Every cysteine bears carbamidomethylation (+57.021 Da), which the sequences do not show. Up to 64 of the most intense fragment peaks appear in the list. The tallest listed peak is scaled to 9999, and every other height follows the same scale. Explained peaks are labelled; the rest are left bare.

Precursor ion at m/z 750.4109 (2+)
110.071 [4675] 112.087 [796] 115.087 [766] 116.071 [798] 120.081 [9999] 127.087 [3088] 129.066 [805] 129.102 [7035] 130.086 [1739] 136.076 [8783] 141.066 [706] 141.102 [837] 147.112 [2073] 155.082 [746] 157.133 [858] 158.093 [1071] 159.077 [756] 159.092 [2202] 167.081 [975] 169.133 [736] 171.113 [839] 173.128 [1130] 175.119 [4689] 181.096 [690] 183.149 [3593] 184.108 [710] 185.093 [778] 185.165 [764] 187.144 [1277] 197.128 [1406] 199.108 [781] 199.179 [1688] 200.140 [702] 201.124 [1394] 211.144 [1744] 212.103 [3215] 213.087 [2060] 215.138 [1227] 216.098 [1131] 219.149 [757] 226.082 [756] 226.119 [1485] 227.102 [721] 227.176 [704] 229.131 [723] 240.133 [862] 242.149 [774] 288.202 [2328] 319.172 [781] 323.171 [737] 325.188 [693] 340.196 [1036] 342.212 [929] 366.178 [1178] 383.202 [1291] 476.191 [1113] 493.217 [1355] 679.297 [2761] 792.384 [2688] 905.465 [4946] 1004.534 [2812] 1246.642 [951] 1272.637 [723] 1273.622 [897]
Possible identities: unidentified
Observed mass: 1498.807 Da

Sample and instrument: Enzyme used for proteolysis: trypsin. Ions fragmented via HCD.